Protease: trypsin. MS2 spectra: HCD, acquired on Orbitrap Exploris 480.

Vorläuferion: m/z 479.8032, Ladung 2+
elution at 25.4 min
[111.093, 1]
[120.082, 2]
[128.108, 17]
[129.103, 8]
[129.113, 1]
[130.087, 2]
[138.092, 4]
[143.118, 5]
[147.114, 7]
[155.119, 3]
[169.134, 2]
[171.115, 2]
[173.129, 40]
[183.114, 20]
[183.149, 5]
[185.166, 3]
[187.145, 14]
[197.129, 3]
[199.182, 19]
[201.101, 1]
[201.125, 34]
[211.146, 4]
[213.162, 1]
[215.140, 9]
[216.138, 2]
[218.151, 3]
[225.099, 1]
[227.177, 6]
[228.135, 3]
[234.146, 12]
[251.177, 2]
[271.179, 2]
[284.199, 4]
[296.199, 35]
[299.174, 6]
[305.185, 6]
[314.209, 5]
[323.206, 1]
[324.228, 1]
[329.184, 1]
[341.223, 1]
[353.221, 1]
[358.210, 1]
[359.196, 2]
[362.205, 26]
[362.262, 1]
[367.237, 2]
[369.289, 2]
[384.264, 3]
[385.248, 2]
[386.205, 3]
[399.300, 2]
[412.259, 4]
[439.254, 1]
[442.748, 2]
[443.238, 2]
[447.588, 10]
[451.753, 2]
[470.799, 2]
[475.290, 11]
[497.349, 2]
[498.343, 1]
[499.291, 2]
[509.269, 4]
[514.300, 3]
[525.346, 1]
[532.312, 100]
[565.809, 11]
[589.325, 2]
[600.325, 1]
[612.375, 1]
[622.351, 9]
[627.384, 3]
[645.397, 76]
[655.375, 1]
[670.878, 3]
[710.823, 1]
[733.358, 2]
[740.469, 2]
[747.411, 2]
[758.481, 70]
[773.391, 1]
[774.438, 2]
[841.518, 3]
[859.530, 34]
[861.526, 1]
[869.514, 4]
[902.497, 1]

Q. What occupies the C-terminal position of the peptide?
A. It is lysine (K).

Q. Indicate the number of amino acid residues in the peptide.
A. 9 residues long.

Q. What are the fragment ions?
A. 129.10 y1-H2O, 130.09 y1-NH3, 143.12 int(GL-CO), 147.11 y1, 171.12 int(GL), 173.13 a2, 183.11 b2-H2O, 187.15 int(TL-CO), 197.13 int(TL-H2O), 199.18 int(LI-CO), 201.13 b2, 215.14 int(TL), 216.14 y2-H2O, 227.18 int(LI), 234.15 y2, 296.20 b3-H2O, 299.17 int(IQG), 314.21 b3, 323.21 y6++, 386.21 int(QGLS), 412.26 int(LIQG), 470.80 precursor-H2O++, 514.30 y5-H2O, 532.31 y5, 612.38 b6, 627.38 y6-H2O, 645.40 y6, 740.47 y7-H2O, 758.48 y7, 841.52 y8-H2O, 859.53 y8

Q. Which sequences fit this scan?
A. VTLIQGLSK
Confidence: 0.95
Also possible: -

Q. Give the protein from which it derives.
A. Ribosomal RNA small subunit methyltransferase E (SAMN02745218_00200, A0A1M4T179, Desulfofundulus australicus), residues 90 to 98.

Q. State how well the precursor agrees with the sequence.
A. The mass error is +6.2 ppm, as the calculated m/z is 479.8002.